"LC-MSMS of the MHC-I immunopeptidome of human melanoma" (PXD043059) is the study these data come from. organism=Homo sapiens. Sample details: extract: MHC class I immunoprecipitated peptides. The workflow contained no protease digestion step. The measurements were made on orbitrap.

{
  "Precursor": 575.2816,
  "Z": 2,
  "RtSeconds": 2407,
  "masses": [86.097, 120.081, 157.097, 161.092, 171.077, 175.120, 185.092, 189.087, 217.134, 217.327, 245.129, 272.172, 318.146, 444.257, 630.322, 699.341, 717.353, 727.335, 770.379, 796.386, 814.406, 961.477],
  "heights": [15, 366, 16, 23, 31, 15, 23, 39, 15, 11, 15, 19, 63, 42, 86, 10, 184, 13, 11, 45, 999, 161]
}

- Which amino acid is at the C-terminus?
  R (arginine).

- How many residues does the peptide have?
  Residue count: 11.

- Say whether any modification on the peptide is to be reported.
  The answer is no.

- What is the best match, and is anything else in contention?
  TSFPSGEATPR [99%]

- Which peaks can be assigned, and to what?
  120.081 is immonium F; 157.097 is int(PS-28); 161.092 is a2; 171.077 is b2-18; 175.120 is y1; 185.092 is int(PS); 189.087 is b2; 217.134 is int(FP-28); 245.129 is int(FP); 272.172 is y2; 318.146 is b3-18; 444.257 is y4; 630.322 is y6; 699.341 is y7-18; 717.353 is y7; 814.406 is y8; 961.477 is y9

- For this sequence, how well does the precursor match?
  The calculated m/z comes out at 575.2804, for an error of +2.1 ppm.

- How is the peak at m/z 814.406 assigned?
  Assignment for m/z 814.406: y8, i.e. the last 8 residues (PSGEATPR), charge 1+.

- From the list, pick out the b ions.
  b2.

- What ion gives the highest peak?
  Identity of m/z 814.406: y8 - the last 8 residues (PSGEATPR), charge 1+.